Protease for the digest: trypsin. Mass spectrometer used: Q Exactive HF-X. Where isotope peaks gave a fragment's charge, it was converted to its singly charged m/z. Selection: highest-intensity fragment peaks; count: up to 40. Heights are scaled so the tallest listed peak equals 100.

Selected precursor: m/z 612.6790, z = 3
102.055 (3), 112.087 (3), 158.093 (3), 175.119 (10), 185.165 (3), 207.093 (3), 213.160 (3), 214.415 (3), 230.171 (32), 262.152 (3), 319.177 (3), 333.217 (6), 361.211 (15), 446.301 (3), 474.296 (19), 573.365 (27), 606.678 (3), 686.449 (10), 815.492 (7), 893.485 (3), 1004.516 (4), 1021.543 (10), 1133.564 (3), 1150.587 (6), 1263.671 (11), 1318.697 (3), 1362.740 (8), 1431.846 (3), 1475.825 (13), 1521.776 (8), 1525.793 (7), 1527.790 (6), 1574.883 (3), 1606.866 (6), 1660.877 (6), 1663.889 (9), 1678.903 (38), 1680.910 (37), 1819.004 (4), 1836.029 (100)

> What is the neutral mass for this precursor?
1835.015 Da, found by subtracting 1.00728 from the m/z and multiplying the difference by 3.

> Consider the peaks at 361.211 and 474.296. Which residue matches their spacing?
The step is 113.085; leucine or isoleucine (L/I) has residue mass 113.084 and matches it.

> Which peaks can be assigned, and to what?
- y1, 175.119
- y2, 262.152
- y5, 893.485
- y6, 1021.543
- y7, 1150.587
- y8, 1263.671
- y9, 1362.740
- y10, 1475.825
- b1, 361.211
- b2, 474.296
- b3, 573.365
- b4, 686.449
- b5, 815.492
- b9, 1574.883
- y1-NH3, 158.093
- y6-NH3, 1004.516
- y7-NH3, 1133.564
- a1, 333.217
- a2, 446.301
- parent-H2O^3, 606.678
- parent, 1836.029
- E immonium, 102.055
- R-NH3 immonium, 112.087
- cleaved tag, 230.171

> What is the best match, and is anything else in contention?
(tmt)-MLVIEQC(cam)K(tmt)NSR 99%

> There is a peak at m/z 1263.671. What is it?
The annotation at m/z 1263.671 is y8, which stands for the last 8 residues (IEQCKNSR), charge 1+.

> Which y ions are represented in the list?
y1, y2, y5, y6, y7, y8, y9 and y10.

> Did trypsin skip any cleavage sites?
Missed sites: 1, after K8.

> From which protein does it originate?
T-complex protein 1 subunit epsilon (CCT5, P48643), residues 371 to 381.